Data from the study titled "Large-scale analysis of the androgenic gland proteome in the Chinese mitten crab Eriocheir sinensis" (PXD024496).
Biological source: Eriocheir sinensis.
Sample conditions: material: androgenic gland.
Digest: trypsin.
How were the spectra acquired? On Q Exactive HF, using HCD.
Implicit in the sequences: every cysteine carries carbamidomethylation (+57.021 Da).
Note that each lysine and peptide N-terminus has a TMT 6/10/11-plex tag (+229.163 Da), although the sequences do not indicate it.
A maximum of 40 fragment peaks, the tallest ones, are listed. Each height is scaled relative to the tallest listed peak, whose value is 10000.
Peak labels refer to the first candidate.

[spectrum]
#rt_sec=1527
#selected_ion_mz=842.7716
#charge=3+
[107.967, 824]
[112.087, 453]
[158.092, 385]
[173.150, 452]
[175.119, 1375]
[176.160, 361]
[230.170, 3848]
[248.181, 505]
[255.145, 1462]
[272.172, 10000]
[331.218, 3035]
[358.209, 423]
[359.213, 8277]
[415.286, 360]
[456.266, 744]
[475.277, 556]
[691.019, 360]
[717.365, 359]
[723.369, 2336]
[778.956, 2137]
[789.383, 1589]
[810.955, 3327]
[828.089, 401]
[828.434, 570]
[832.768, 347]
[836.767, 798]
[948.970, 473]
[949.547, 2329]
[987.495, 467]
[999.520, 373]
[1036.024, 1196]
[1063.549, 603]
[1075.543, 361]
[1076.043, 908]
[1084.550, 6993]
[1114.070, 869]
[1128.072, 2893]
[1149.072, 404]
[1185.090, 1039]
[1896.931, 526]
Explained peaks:
- y(1) +R, 175.119
- y(2) +P, 272.172
- y(1)-NH3, 158.092
- y(2)-NH3, 255.145
- b(20)-NH3^2, 1075.543
- parent-NH3^3, 836.767
- imm(R-NH3), 112.087
- tag ion, 230.170
- b(20)-NH3^2 M+1, 1076.043
Candidate: NGAAEVVRSVEGRGGAQSDPSPR isolated at M+1 (confidence 0.15); N[+0.9840]GAAEVVRSVEGRGGAQSDPSPR (confidence 0.10)
Neutral mass: 2525.293 Da (M+1 peak)